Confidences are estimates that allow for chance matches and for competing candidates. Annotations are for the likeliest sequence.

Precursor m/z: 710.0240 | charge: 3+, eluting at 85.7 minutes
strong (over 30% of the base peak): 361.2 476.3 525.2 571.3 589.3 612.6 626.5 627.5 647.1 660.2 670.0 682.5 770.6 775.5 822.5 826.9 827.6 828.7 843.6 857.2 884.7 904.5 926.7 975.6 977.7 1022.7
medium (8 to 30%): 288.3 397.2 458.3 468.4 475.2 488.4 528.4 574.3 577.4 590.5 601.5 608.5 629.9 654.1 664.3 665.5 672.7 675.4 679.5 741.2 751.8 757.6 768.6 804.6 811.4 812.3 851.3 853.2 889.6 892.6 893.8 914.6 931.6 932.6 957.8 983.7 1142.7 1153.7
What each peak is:
ion	m/z
y3 +GER	361.2
y4 +D	476.3
y5 +I	589.3
y7 +DA	775.5
y8 +E	904.5
y9 +A	975.6
y9++	488.4
y12++ +AEM	654.1
y14++ +PV	751.8
b4	468.4
b6 +GT	626.5
b8 +PV	822.5
b10 +AE	1022.7
b11 +M	1153.7
b11++	577.4
b15++	770.6
b16++ +I	826.9
b17++ +D	884.7
b19++ +GE	977.7
y4-H2O	458.3
b6-H2O	608.5
b8-H2O	804.6
b6 isotope	627.5
Possible sequences:
* ILLQGTPVAEMAEDAIDGER (prob. 99%)
Modifications: none | Explained intensity: 50% | Measured neutral mass: 2127.050 Da | Stretches of unproven order: I1-Q4, G5-T6, P7-V8, A9-E10, D14-A15, G18-E19

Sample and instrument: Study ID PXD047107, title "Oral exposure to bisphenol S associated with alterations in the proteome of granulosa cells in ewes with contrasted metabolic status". Sample species: Ovis aries. Sample conditions: strain: Ile-de-France; material: granulosa cells from preovulatory follicles; fraction: gel band 1. Cleaved with trypsin. Acquired on LTQ Orbitrap Velos. The fragment scans are low resolution (about ±0.5 m/z).